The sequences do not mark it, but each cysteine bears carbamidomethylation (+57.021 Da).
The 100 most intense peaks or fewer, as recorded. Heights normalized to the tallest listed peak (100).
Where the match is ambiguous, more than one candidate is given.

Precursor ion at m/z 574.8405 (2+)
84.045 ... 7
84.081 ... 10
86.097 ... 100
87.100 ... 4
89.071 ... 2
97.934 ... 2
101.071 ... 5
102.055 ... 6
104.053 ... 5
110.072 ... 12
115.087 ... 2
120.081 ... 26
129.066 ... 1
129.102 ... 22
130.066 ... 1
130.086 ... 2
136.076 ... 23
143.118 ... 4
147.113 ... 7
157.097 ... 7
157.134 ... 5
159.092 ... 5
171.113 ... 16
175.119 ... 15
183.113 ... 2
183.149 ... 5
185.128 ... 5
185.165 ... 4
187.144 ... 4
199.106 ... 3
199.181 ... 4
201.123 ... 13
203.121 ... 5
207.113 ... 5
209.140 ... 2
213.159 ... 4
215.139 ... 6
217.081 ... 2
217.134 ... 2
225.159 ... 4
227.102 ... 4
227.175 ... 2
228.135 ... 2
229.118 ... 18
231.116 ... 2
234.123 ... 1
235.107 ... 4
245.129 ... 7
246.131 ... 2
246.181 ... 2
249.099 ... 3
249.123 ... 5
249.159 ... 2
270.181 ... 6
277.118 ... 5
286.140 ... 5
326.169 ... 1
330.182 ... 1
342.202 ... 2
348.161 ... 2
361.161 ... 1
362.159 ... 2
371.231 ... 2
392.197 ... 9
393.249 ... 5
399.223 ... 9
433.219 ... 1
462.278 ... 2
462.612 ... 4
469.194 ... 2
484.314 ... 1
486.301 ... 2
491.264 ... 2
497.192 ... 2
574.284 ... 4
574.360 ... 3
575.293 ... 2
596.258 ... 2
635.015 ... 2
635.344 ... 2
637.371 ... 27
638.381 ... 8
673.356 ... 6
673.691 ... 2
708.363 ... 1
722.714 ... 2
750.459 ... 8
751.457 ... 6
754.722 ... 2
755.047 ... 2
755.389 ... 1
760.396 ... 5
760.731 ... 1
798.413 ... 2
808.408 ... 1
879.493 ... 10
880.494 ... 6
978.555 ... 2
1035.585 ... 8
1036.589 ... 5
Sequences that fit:
- LGVEIPFFVK (very strong, 99%)
Molecular formula: C58H89N11O13; Calculated monoisotopic mass: 1147.6641 Da; Intensity explained: 60%; From protein: Lariat debranching enzyme C-terminal domain-containing protein (NEMVEDRAFT_v1g12306, A7SUW5)
Ion assignments: 84.045 immonium E-H2O, 84.081 immonium K-NH3, 86.097 immonium L/I, 87.100 immonium L/I 13C, 102.055 immonium E, 120.081 immonium F, 129.102 y1-H2O, 130.086 y1-NH3, 143.118 a2, 147.113 y1, 157.097 internal-GV, 171.113 b2, 201.123 internal-VE-CO, 217.134 internal-PF-CO, 229.118 internal-VE, 245.129 internal-PF, 246.131 internal-PF 13C, 246.181 y2, 270.181 b3, 286.140 internal-GVE, 342.202 internal-VEI, 371.231 a4, 392.197 internal-PFF, 393.249 y3, 399.223 b4, 491.264 internal-PFFV, 637.371 y5, 750.459 y6, 751.457 y6 13C, 879.493 y7, 880.494 y7 13C, 1035.585 y9, 1036.589 y9 13C

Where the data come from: Origin (species): Nematostella vectensis. The protein sample was treated with trypsin for digestion. Which instrument and fragmentation? Q Exactive and HCD.